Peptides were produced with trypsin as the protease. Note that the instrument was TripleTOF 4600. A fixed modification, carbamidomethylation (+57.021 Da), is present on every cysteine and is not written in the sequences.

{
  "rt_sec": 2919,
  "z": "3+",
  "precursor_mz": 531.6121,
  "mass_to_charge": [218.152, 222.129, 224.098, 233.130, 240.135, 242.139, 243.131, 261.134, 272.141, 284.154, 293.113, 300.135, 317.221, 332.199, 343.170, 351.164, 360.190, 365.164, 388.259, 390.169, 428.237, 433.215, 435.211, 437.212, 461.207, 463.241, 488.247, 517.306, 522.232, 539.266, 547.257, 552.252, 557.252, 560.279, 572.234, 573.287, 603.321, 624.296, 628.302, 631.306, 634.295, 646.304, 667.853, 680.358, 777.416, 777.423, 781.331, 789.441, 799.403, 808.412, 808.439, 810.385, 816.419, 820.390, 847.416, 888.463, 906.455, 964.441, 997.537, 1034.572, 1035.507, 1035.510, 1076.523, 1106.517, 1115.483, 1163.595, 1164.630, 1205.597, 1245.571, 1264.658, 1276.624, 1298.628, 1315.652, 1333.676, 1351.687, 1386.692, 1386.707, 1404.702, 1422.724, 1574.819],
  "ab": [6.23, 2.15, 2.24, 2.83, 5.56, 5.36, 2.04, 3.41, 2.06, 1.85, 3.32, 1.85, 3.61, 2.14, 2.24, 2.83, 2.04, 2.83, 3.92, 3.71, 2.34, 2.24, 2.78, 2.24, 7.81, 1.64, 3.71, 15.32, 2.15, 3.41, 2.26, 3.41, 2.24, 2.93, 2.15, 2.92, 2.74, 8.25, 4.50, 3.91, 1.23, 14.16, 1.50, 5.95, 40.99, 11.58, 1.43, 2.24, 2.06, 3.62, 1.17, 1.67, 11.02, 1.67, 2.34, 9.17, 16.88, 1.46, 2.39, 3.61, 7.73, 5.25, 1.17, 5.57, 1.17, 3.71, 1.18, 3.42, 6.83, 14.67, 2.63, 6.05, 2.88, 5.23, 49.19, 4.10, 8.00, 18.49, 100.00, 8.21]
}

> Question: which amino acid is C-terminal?
Lysine (K)

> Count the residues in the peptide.
15 residues long.

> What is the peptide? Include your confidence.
{"GLASTEKEPYEAVAK": "99%"}

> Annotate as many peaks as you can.
y2 = 218.152, y3 = 317.221, y4 = 388.259, y5 = 517.306, y6 = 680.358, y7 = 777.416, y8 = 906.455, y9 = 1034.572, y10 = 1163.595, y11 = 1264.658, y12 = 1351.687, y13 = 1422.724, b8 = 816.419, b10 = 1076.523, b11 = 1205.597, b12 = 1276.624, y8-H2O = 888.463, y10-H2O++ = 573.287, y12-H2O = 1333.676, y13-H2O = 1404.702, b8-NH3 = 799.403, internal YE = 293.113, internal EPY = 390.169, internal PYEA = 461.207, internal PYEAV = 560.279

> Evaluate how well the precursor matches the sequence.
Theoretical m/z = 531.6104, thus error = +3.2 ppm.

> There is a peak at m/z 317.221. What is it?
m/z 317.221 is y3: the last 3 residues (VAK), charge 1+.

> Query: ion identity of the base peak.
m/z 1422.724 = y13; the last 13 residues (ASTEKEPYEAVAK), charge 1+.

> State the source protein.
Transcription factor A, mitochondrial (tfam.L, Q91634), residues 121 to 135; it is shared, with other genes numbering 1.